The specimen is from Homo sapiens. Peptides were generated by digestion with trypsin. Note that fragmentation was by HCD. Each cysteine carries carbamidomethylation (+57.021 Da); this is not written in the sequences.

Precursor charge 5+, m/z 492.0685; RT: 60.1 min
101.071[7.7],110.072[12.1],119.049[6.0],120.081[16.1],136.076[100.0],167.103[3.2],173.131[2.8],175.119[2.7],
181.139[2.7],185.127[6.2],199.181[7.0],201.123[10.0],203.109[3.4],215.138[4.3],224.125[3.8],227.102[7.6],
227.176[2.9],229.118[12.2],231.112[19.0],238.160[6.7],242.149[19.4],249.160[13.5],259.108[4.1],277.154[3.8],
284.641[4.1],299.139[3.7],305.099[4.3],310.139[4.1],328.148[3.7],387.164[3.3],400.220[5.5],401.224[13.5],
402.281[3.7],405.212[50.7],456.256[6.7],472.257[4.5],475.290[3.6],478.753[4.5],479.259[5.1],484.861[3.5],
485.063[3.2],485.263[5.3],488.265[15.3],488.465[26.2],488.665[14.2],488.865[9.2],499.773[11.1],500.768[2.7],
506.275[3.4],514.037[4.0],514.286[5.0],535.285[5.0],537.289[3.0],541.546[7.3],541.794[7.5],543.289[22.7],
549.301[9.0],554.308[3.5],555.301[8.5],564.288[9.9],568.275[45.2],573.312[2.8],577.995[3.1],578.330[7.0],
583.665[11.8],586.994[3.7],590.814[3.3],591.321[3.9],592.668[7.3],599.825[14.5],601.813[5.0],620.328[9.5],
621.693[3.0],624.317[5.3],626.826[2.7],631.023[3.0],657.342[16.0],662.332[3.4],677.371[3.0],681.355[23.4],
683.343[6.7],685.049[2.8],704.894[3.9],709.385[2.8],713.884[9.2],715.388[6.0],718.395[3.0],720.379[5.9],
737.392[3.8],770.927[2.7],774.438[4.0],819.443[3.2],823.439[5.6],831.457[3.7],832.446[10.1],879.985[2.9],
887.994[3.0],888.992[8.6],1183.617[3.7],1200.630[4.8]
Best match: QFQYLHVLLDLSSHEKDKVR isolated at M+1
Assignment confidence: strong, 90%
Calculated monoisotopic mass: 2454.3019 Da
Explained intensity: 48%
From protein: Symplekin (SYMPK, Q92797)
Species: Homo sapiens
Identified fragments: 136.076 Y immonium | 405.212 internal QYL | 488.465 p-NH3^5 | 543.289 y9++ | 120.081 F immonium | 657.342 y11++ | 488.265 p-H2O^5 | 599.825 y10++ | 488.665 p-NH3^5 isotope | 110.072 H immonium | 499.773 y8++ | 832.446 b14-H2O++ | 620.328 b10-H2O++ | 713.884 y12++ | 488.865 p-NH3^5 2nd isotope | 101.071 a1 | 592.668 y15+++ | 456.256 y7++ | 720.379 b12-H2O++ | 400.220 y10+++ | 259.108 b2-NH3 | 774.438 y6 | 591.321 y10-NH3++ | 402.281 y3 | 662.332 b5-H2O | 506.275 b8-H2O++ | 590.814 y10-H2O++ | 387.164 b3-NH3 | 677.371 b11-NH3++ | 879.985 y15-NH3++ | 175.119 y1